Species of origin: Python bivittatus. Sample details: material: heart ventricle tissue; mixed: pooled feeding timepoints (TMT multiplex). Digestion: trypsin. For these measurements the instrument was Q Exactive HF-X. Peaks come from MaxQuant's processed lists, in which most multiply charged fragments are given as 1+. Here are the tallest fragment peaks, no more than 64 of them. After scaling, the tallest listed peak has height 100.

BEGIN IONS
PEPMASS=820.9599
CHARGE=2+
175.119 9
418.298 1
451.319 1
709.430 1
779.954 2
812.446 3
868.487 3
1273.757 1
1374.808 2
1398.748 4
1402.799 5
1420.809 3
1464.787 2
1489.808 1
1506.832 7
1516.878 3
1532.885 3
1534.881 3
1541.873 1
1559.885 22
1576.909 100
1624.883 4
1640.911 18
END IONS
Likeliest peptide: [TMTpro]-TFRPSAM[Oxidation]LIER - 60%; alternatively none of these - 40%
Fragment annotation: 175.119: y1, 709.430: b3, 812.446: precursor-NH3++, 868.487: y8-CH4SO, 1273.757: b9-CH4SO, 1402.799: b10-CH4SO, 1640.911: precursor